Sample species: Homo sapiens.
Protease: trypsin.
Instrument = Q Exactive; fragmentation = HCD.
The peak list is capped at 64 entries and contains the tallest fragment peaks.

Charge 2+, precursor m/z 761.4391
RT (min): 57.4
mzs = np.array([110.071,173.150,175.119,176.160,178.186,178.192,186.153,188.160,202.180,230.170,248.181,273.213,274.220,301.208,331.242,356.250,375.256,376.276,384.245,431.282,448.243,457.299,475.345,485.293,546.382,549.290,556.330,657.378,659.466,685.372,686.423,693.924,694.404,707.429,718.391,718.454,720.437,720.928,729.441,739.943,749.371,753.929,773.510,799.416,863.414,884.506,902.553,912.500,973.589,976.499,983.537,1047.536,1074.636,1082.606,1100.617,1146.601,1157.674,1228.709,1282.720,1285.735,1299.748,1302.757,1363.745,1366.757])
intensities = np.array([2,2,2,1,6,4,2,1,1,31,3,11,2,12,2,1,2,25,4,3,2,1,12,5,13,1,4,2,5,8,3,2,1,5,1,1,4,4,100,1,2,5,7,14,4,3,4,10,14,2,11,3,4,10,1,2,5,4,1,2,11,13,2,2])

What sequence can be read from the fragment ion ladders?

The precursor is at m/z 761.4391, its charge is 2+, and its neutral mass is 1520.864 Da.

y ladder, read from the C-terminal end, beginning with water plus a proton (19.018):
y1 376.276: +357.258 = K(+229.16)
y2 475.345: +99.069 = V
y3 546.382: +71.037 = A
y4 659.466: +113.084 = L/I
y5 773.510: +114.044 = N
y6 902.553: +129.043 = E
y7 973.589: +71.036 = A
y8 1074.636: +101.047 = T
From the final y ion to the full peptide (MH+): 447.23 = tentatively A + M(+15.99), or M + S, after taking off the terminal +229.16, order unknown

With a proton (1.007) as the starting point, the b ladder from the N-terminus reads:
b1 301.208: +300.201 = A with the terminal +229.16
b2 448.243: +147.035 = M(+15.99)
b3 549.290: +101.047 = T
b5 749.371: +200.081 = tentatively A + E, order unknown
b6 863.414: +114.043 = N
b7 976.499: +113.085 = L/I
b8 1047.536: +71.037 = A
b9 1146.601: +99.065 = V
MH+ - H2O - last b ion: 357.26 = K(+229.16)

The spectrum matches [TMT6plex]-AM[Oxidation]TAENLAVK[TMT6plex], whose calculated mass is 1520.864 Da. The masses do not tell L from I, so that choice is not read from the ladders.

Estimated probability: 99%
Ions assigned:
ion	m/z
y1	376.276
y2	475.345
y3	546.382
y4	659.466
y5	773.510
y6	902.553
y7	973.589
y8	1074.636
b1	301.208
b2	448.243
b3	549.290
b5	749.371
b6	863.414
b7	976.499
b8	1047.536
b9	1146.601
y9-CH4SO	1157.674
b2-CH4SO	384.245
b3-CH4SO	485.293
b4-CH4SO	556.330
b5-CH4SO	685.372
b6-CH4SO	799.416
b7-CH4SO	912.500
b8-CH4SO	983.537
b9-CH4SO	1082.606
a1	273.213
precursor-CH4SO^2+	729.441
tag ion	230.170